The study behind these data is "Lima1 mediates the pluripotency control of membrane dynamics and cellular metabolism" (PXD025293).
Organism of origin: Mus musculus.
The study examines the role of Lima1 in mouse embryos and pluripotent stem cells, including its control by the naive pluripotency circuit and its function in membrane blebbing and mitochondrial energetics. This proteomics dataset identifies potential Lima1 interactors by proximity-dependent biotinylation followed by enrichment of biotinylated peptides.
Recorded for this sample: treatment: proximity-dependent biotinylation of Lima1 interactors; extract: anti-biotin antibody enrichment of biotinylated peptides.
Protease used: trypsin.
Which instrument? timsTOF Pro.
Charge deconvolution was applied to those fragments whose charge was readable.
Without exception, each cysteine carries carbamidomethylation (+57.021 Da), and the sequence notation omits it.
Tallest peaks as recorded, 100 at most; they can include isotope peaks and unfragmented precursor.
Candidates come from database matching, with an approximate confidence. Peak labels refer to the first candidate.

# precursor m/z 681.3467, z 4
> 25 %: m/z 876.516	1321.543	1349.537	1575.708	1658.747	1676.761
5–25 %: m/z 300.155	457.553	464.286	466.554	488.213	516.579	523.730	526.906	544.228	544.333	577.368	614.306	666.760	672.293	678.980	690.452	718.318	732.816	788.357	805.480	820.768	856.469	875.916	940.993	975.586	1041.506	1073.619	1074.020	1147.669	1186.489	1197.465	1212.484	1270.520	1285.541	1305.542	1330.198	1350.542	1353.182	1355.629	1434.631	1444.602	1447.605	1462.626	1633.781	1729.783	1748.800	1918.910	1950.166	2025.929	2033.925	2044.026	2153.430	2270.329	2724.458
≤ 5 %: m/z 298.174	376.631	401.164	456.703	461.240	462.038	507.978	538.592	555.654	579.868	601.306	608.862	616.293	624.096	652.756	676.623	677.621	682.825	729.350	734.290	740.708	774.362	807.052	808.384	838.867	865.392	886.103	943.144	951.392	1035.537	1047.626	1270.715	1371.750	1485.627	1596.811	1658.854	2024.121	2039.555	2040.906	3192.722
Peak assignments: 464.29 (y4) | 577.37 (y5 +L) | 690.45 (y6 +L) | 805.48 (y7 +D) | 876.52 (y8 +A) | 975.59 (y9 +V) | 1147.67 (y11 +TA) | 820.77 (y22^3) | 1212.48 (b10) | 1349.54 (b11 +H) | 1462.63 (b12 +L) | 488.21 (b12^3) | 1575.71 (b13 +I) | 788.36 (b13^2) | 1676.76 (b14 +T) | 616.29 (b16^3 +AV) | 1285.54 (b11-CH4SO) | 666.76 (b11-NH3^2) | 1444.60 (b12-H2O) | 1658.75 (b14-H2O) | 1729.78 (b15-H2O) | 865.39 (b15-H2O^2) | 1321.54 (a11) | 1434.63 (a12) | 300.16 (internal ADL) | 1350.54 (b11 iso1)
Proposed sequence: FDHM[Oxidation]QQHSGQHLITAVADLLFGLK
Probability correct: 99%
Precursor error: -4.4 ppm
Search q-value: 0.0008
Observed mass: 2721.358 Da
Order taken from the database: F1-D2, H3-Q10, F21-K24